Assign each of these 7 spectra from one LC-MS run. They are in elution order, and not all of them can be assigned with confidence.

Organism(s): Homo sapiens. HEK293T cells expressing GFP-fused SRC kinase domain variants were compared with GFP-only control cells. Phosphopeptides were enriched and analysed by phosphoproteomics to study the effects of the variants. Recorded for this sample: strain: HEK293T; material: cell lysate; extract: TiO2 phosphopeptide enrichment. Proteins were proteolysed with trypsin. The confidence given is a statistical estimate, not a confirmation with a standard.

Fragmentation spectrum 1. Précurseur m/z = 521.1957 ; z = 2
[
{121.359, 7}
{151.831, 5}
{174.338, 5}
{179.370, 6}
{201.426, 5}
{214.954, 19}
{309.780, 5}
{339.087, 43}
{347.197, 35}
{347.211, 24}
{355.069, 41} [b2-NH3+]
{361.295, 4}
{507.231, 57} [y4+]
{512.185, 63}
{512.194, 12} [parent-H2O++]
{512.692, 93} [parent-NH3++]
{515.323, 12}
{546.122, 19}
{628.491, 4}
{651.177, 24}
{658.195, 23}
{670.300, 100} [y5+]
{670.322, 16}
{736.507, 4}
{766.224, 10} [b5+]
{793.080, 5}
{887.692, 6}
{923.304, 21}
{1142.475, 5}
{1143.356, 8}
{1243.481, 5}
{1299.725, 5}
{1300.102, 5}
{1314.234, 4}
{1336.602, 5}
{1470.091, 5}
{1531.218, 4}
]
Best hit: QY[+79.9663]YC[+57.0215]ATR
P(correct): 90%
Competing matches: -
Formula: C41H61N12O16PS; Calculated monoisotopic mass: 1040.3787 Da; Cleavages seen: 3 of 6

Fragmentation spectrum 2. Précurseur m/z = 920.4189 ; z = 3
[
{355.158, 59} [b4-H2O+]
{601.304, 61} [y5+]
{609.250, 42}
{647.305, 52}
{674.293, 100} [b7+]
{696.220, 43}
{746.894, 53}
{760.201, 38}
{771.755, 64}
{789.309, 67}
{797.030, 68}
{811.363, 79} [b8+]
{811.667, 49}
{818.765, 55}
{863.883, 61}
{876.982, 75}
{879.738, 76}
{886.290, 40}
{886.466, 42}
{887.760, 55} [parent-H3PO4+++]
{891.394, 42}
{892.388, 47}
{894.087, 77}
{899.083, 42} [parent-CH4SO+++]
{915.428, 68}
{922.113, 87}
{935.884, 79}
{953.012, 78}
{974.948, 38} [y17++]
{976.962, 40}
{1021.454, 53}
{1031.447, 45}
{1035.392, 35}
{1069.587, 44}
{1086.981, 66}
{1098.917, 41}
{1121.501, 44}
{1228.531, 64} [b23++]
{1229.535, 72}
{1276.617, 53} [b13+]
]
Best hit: GVESSDVHPAPTVQQM[+15.9949]SS[+79.9663]PKPAEER
P(correct): 50%
Competing matches: GVESSDVHPAPTVQQM[+15.9949]S[+79.9663]SPKPAEER, probability 10%; something unlisted, probability 40%
Positional isomers that this scan does not fully resolve.

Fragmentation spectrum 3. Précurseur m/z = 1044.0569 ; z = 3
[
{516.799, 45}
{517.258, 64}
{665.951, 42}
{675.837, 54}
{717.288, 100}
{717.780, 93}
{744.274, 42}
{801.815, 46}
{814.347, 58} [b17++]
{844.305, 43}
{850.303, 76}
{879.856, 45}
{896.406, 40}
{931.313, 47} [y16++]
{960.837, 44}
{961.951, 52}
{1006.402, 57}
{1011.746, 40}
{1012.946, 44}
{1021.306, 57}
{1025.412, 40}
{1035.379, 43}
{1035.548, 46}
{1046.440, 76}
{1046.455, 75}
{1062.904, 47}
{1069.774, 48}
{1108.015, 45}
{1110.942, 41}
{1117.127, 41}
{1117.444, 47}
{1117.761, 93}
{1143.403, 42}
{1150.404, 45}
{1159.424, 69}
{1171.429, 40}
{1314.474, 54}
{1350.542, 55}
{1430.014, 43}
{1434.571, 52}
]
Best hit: ASHPTAESSSEQGASEADIDSDSGY[+79.9663]C[+57.0215]S[+79.9663]PK
P(correct): 15%
Competing matches: ASHPTAESSSEQGASEADIDS[+79.9663]DSGYC[+57.0215]S[+79.9663]PK, probability 10%; ASHPTAESSSEQGASEADIDSDS[+79.9663]GYC[+57.0215]S[+79.9663]PK, probability 10%; something unlisted, probability 65%
Positional isomers that this scan does not fully resolve.

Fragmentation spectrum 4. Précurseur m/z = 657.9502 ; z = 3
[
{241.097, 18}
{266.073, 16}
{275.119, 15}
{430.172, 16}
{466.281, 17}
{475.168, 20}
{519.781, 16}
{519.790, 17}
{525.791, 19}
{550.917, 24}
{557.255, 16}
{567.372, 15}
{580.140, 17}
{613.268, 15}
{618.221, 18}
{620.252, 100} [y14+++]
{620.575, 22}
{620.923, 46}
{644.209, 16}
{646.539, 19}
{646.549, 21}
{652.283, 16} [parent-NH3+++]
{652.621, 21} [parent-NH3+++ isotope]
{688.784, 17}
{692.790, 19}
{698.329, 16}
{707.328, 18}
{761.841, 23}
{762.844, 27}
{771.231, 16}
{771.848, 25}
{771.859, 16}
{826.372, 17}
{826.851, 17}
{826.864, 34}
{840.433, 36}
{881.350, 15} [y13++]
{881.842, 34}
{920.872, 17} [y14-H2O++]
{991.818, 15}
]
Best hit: LPEEEAEC[+57.0215]Y[+79.9663]FHSRPK
P(correct): 45%
Competing matches: LPEEEAEC[+57.0215]YFHS[+79.9663]RPK, probability 15%; something unlisted, probability 40%
Positional isomers that this scan does not fully resolve.

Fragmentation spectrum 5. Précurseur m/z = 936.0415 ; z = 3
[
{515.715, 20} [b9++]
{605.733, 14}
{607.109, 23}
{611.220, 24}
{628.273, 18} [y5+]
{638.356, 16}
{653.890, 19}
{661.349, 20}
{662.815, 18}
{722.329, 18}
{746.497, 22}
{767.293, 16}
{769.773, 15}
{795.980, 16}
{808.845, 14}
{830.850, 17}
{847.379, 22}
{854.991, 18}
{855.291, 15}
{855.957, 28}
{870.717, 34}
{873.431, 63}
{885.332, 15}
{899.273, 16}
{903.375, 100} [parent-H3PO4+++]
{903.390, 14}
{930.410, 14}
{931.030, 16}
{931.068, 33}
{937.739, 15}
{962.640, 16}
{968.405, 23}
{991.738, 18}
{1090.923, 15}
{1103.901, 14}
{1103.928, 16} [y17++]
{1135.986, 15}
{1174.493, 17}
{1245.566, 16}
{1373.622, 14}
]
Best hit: GRAEGEWEDQEALDY[+79.9663]FSDKES[+79.9663]GK
P(correct): 40%
Competing matches: GRAEGEWEDQEALDY[+79.9663]FS[+79.9663]DKESGK, probability 15%; GRAEGEWEDQEALDYFS[+79.9663]DKES[+79.9663]GK, probability 5%; something unlisted, probability 40%
Positional isomers that this scan does not fully resolve.

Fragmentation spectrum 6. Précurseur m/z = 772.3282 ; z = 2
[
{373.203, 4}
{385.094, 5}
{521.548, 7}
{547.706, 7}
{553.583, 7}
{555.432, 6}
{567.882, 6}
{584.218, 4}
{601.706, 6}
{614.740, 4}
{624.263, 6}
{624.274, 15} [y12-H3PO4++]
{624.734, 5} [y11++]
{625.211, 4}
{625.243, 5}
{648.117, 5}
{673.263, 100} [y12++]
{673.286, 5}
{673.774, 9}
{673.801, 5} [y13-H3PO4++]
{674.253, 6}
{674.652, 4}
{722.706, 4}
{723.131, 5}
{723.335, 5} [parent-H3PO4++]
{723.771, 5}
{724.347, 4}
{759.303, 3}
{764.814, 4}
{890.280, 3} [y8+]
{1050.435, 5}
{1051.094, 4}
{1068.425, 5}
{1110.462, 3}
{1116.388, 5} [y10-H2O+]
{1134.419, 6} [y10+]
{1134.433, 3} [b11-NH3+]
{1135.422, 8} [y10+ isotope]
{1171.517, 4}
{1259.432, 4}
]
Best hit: VVPNPFSES[+79.9663]GGDMK
P(correct): 50%
Competing matches: VVPNPFS[+79.9663]ESGGDMK, probability 40%
Positional isomers that this scan does not fully resolve.

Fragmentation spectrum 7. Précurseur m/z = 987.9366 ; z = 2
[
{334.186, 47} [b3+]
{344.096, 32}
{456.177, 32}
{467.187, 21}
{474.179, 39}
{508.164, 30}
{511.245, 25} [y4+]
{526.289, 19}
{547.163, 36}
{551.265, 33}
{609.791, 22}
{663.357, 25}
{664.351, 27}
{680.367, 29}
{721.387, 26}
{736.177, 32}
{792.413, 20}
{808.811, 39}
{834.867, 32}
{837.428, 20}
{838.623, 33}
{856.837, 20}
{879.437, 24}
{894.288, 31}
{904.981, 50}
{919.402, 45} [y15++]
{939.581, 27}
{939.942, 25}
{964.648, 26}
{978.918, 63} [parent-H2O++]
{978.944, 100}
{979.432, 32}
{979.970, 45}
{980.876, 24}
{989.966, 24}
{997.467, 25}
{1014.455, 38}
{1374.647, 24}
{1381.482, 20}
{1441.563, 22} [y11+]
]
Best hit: HPVSLEQY[+79.9663]LMEGSYNK
P(correct): 85%
Competing matches: something unlisted, probability 15%
Formula: C84H128N21O30PS; Calculated monoisotopic mass: 1973.8594 Da; Cleavages seen: 4 of 15